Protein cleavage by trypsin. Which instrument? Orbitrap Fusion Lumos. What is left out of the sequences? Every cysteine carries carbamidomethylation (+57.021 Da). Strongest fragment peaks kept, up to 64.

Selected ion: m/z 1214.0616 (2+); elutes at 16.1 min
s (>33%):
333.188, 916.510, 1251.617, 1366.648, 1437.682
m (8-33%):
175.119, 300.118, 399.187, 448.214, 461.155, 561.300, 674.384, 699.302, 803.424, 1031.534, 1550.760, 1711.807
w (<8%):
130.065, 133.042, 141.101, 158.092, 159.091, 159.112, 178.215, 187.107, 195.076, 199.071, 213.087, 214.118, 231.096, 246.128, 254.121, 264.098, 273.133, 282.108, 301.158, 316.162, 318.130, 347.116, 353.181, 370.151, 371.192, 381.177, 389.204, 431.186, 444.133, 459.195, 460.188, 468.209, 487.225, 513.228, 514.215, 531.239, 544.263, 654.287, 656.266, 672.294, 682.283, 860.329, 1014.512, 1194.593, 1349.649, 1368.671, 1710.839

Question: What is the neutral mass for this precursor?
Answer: 2426.109 Da. Working: subtract the proton mass 1.00728 from the m/z, then multiply by 2.

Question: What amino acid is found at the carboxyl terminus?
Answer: R = arginine.

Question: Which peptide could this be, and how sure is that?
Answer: ETSVNWCLADGYDLEILDGTR
Assignment confidence: 99%

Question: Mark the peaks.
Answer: imm(C(cam)) (133.042); y1-NH3 (158.092); imm(W) (159.091); int. SV-CO (159.112); y1 (175.119); int. SV (187.107); b2-H2O (213.087); int. VN (214.118); b2 (231.096); b3-H2O (300.118); y3-NH3 (316.162); b3 (318.130); y3 (333.188); int. WC (347.116); b4-H2O (399.187); y4-NH3 (431.186); y4 (448.214); int. CLAD (460.188); int. SVNW (487.225); b5-H2O (513.228); b5-NH3 (514.215); b5 (531.239); y5-NH3 (544.263); y5 (561.300); y6 (674.384); b6-H2O (699.302); y7 (803.424); b7-NH3 (860.329); y8 (916.510); y9-NH3 (1014.512); y9 (1031.534); y10 (1194.593); y11 (1251.617); y12 (1366.648); y13 (1437.682); y14 (1550.760)

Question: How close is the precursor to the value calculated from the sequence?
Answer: Error +1.1 ppm vs. calculated m/z 1214.0603.

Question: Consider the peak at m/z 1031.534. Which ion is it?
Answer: The signal at m/z 1031.534 is annotated y9: the last 9 residues (DLEILDGTR), charge 1+.